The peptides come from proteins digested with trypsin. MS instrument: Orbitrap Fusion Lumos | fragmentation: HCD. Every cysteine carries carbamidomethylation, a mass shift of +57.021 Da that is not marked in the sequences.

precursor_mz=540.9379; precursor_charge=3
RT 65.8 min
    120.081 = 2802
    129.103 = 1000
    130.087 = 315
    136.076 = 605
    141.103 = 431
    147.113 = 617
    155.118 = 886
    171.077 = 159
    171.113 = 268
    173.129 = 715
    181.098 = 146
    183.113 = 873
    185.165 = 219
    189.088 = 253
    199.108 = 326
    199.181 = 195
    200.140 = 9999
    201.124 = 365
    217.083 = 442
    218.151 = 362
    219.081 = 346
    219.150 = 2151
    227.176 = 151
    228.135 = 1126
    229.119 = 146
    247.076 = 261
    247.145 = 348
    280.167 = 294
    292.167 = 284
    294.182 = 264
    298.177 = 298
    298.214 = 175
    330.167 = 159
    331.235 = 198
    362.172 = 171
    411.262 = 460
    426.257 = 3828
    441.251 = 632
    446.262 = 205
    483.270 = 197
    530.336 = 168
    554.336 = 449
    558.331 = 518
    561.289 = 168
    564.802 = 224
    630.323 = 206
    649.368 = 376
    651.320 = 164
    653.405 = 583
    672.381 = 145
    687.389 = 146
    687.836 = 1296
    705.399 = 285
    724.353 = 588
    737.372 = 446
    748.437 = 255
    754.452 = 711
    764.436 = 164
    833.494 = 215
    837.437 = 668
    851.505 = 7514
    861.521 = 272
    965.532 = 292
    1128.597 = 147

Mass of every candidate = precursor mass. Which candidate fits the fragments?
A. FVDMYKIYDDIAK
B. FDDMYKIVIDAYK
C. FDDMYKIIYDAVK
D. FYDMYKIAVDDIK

Pick A, FVDMYKIYDDIAK.

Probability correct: 0.99
Annotated peaks: 120.081 (F immonium), 129.103 (y1-H2O), 130.087 (y1-NH3), 136.076 (Y immonium), 147.113 (y1), 200.140 (y2-H2O), 201.124 (y2-NH3), 218.151 (y2), 219.150 (a2), 247.145 (b2), 331.235 (y3), 362.172 (b3), 446.262 (y4), 483.270 (y8 2+), 561.289 (y5), 564.802 (y9 2+), 630.323 (y10 2+), 687.836 (y11 2+), 724.353 (y6), 737.372 (y12 2+), 837.437 (y7), 965.532 (y8), 1128.597 (y9)